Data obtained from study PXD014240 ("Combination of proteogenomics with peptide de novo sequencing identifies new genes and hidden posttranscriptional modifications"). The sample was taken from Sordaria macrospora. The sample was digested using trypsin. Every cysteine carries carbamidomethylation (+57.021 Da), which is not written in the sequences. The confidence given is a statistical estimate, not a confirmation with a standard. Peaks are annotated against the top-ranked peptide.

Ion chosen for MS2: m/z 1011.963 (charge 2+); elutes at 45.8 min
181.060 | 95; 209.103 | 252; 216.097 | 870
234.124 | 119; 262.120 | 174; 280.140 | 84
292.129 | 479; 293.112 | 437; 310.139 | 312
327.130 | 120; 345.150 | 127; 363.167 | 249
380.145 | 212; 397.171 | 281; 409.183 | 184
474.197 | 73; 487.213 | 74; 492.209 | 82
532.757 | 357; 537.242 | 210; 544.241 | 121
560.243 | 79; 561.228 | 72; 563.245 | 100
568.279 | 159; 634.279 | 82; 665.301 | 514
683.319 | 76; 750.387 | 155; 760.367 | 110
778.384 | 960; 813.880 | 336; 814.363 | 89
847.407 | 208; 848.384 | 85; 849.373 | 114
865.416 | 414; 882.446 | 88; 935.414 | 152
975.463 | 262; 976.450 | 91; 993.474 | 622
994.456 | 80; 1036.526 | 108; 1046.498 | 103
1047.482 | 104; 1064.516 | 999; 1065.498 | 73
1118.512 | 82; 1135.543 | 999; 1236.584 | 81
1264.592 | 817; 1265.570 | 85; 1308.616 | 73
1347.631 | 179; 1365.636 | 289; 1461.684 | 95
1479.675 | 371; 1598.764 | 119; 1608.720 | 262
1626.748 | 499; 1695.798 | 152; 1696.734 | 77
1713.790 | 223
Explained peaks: 310.139 (y2 +QY), 397.171 (y3 +S), 544.241 (y4 +F), 209.103 (b2 +HA), 280.140 (b3 +A), 409.183 (b4 +E), 537.242 (b5 +Q), 665.301 (b6 +Q), 778.384 (b7 +L), 865.416 (b8 +S), 993.474 (b9 +Q), 1064.516 (b10 +A), 532.757 (b10++), 1135.543 (b11 +A), 568.279 (b11++), 1264.592 (b12 +E), 1365.636 (b13 +T), 683.319 (b13++), 1479.675 (b14 +N), 1626.748 (b15 +F), 813.880 (b15++), 1713.790 (b16 +S), 292.129 (y2-H2O), 293.112 (y2-NH3), 380.145 (y3-NH3), 760.367 (b7-H2O), 847.407 (b8-H2O), 848.384 (b8-NH3), 975.463 (b9-H2O), 976.450 (b9-NH3), 1046.498 (b10-H2O), 1047.482 (b10-NH3), 1118.512 (b11-NH3), 1347.631 (b13-H2O), 1461.684 (b14-H2O), 750.387 (a7), 1598.764 (a15), 216.097 (internal-SQ), 234.124 (internal-NF-CO), 262.120 (internal-NF), 363.167 (internal-TNF), 492.209 (internal-ETNF)
Ranking:
1. HAAEQQLSQAAETNFSQY: 99%
Mods: none
Theoretical neutral mass: 2021.9079 Da
Share of listed intensity explained: 86%
Bond coverage: 15 of 17
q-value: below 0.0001
Species: Sordaria macrospora
Observed mass: 2021.911 Da
Specificity: one end was not made by the enzyme
Residues the ladder does not order: H1-A2, Q17-Y18